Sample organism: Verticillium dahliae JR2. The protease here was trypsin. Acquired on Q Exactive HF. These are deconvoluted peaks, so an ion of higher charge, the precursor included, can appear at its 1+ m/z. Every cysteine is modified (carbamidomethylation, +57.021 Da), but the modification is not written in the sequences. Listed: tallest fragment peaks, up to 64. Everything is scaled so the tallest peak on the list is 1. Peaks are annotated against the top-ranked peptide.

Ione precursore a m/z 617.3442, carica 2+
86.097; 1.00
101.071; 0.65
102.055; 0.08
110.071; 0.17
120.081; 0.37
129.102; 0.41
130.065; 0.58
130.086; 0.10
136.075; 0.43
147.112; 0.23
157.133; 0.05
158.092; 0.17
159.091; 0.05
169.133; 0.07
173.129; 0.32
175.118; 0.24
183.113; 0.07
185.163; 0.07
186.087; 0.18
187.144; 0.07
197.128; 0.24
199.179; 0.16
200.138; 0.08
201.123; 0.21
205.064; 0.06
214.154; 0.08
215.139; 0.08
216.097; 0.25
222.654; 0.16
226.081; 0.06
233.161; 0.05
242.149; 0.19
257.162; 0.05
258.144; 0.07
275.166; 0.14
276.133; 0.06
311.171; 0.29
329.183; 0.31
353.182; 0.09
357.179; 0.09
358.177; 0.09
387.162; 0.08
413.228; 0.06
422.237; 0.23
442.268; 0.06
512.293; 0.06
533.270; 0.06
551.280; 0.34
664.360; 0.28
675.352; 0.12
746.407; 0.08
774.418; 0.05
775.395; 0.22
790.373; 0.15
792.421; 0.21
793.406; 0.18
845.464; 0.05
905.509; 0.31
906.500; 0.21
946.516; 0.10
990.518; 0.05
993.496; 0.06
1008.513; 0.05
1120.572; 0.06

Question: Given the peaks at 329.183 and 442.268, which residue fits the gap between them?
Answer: The gap amounts to 113.085; the matching residue is leucine or isoleucine (L/I) at residue mass 113.084.

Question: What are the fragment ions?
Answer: 86.097 -> L/I immonium, 101.071 -> Q immonium, 129.102 -> y1-18, 120.081 -> F immonium, 551.280 -> y4, 173.129 -> a2, 329.183 -> b3, 905.509 -> y7, 311.171 -> b3-18, 664.360 -> y5, 216.097 -> int. SQ, 147.112 -> y1, 422.237 -> y3, 775.395 -> y6-17, 792.421 -> y6, 201.123 -> b2, 242.149 -> int. QI, 275.166 -> y2, 130.086 -> y1-17, 214.154 -> int. QI-28, 102.055 -> E immonium, 183.113 -> b2-18, 258.144 -> y2-17, 533.270 -> y4-18, 276.133 -> int. FQ, 442.268 -> b4, 774.418 -> y6-18, 257.162 -> y2-18

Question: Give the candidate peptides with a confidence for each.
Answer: LSQIQIEFQK - 0.99

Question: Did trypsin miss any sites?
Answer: No.

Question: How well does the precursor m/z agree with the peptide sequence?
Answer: The theoretical m/z is 617.3455, which gives an error of -2.1 ppm.

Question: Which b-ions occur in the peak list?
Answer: b2, b3 and b4.

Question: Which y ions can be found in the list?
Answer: y1, y2, y3, y4, y5, y6 and y7.